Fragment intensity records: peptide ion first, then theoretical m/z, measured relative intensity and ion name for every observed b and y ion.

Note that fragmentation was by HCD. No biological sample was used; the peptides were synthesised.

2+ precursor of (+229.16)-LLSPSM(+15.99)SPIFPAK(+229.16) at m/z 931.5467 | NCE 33
343.254 / 480 [b1]
376.276 / 300 [y1]
447.313 / 30 [y2]
456.338 / 519 [b2]
543.370 / 709 [b3]
544.366 / 999 [y3]
660.365 / 40 [y10^2]
691.434 / 250 [y4]
703.881 / 10 [y11^2]
727.455 / 70 [b5]
804.518 / 10 [y5]
874.491 / 30 [b6]
901.571 / 220 [y6]
961.523 / 60 [b7]
988.603 / 70 [y7]
1171.659 / 30 [b9]
1318.728 / 50 [b10]
1319.723 / 90 [y10]
1406.755 / 30 [y11]

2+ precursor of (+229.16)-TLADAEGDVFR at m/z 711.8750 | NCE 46
175.119 / 999 [y1]
322.187 / 180 [y2]
331.218 / 569 [b1]
421.256 / 709 [y3]
444.302 / 300 [b2]
515.339 / 180 [b3]
536.283 / 30 [y4]
593.304 / 170 [y5]
630.366 / 739 [b4]
701.403 / 200 [b5]
722.347 / 20 [y6]
793.384 / 230 [y7]
830.446 / 50 [b6]
887.467 / 30 [b7]
908.411 / 20 [y8]
979.448 / 20 [y9]
1002.494 / 120 [b8]
1092.532 / 20 [y10]

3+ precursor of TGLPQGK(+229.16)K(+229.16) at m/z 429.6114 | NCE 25
159.076 / 50 [b2]
272.160 / 50 [b3]
376.276 / 20 [y1]
395.781 / 140 [y3^2]
459.810 / 120 [y4^2]
508.337 / 999 [y5^2]
564.879 / 10 [y6^2]
593.390 / 10 [y7^2]

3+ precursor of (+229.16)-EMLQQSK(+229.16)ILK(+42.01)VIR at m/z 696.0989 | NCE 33
175.119 / 999 [y1]
288.203 / 150 [y2]
359.213 / 330 [b1]
387.271 / 100 [y3]
490.253 / 200 [b2]
557.377 / 90 [y4]
570.905 / 100 [y7^2]
603.337 / 170 [b3]
614.421 / 60 [y8^2]
652.376 / 460 [b7^2]
670.461 / 140 [y5]
678.450 / 240 [y9^2]
708.918 / 519 [b8^2]
731.396 / 230 [b4]
742.480 / 220 [y10^2]
765.460 / 450 [b9^2]
783.545 / 110 [y6]
799.022 / 260 [y11^2]
850.513 / 529 [b10^2]
859.455 / 90 [b5]
864.542 / 310 [y12^2]
900.047 / 500 [b11^2]
956.589 / 340 [b12^2]

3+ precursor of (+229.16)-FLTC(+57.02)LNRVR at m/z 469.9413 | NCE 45
175.119 / 679 [y1]
215.648 / 40 [y3^2]
274.187 / 160 [y2]
329.211 / 10 [y5^2]
377.239 / 999 [b1]
409.227 / 20 [y6^2]
430.288 / 30 [y3]
459.751 / 40 [y7^2]
490.323 / 500 [b2]
516.293 / 40 [y8^2]
544.331 / 20 [y4]
591.370 / 220 [b3]
657.415 / 20 [y5]
751.401 / 60 [b4]
817.446 / 20 [y6]
918.494 / 10 [y7]

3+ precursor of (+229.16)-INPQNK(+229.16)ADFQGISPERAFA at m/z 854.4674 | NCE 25
237.123 / 20 [y2]
343.254 / 170 [b1]
457.297 / 150 [b2]
464.262 / 70 [y4]
577.358 / 60 [b6^2]
612.877 / 90 [b7^2]
670.390 / 999 [b8^2]
682.409 / 20 [b4]
690.357 / 50 [y6]
743.925 / 70 [b9^2]
777.389 / 90 [y7]
796.451 / 20 [b5]
807.954 / 160 [b10^2]
836.465 / 80 [b11^2]
883.475 / 20 [y14^2]
890.473 / 10 [y8]
893.007 / 130 [b12^2]
936.523 / 90 [b13^2]
940.497 / 20 [y15^2]
947.495 / 60 [y9]
1053.052 / 120 [y17^2]
1075.553 / 20 [y10]
1110.074 / 120 [y18^2]
1222.621 / 200 [y11]

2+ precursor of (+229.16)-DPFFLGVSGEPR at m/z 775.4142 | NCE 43
175.119 / 310 [y1]
272.172 / 999 [y2]
345.197 / 899 [b1]
442.250 / 70 [b2]
458.236 / 30 [y4]
545.268 / 50 [y5]
589.318 / 170 [b3]
644.336 / 30 [y6]
701.358 / 110 [y7]
736.387 / 240 [b4]
814.442 / 60 [y8]
849.471 / 80 [b5]
906.492 / 160 [b6]
961.510 / 60 [y9]
1005.561 / 20 [b7]
1092.593 / 20 [b8]
1108.579 / 30 [y10]
1149.614 / 10 [b9]
1205.631 / 460 [y11]
1278.657 / 20 [b10]

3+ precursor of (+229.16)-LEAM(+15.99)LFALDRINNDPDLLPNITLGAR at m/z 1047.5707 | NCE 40
175.119 / 190 [y1]
246.156 / 20 [y2]
303.178 / 40 [y3]
343.254 / 230 [b1]
416.262 / 50 [y4]
472.297 / 300 [b2]
517.309 / 60 [y5]
543.334 / 160 [b3]
630.393 / 40 [y6]
640.372 / 10 [y12^2]
690.369 / 60 [b4]
744.436 / 30 [y7]
803.453 / 50 [b5]
841.489 / 330 [y8]
931.488 / 60 [b14^2]
946.521 / 140 [y17^2]
950.522 / 30 [b6]
954.573 / 80 [y9]
1021.559 / 30 [b7]
1037.527 / 50 [b16^2]
1067.657 / 480 [y10]
1094.069 / 10 [b17^2]
1096.095 / 20 [y20^2]
1150.612 / 10 [b18^2]
1169.629 / 30 [y21^2]
1182.684 / 30 [y11]
1226.171 / 30 [y22^2]
1249.670 / 10 [b9]
1279.737 / 999 [y12]
1394.764 / 30 [y13]
1508.807 / 20 [y14]
1622.850 / 30 [y15]
1735.934 / 10 [y16]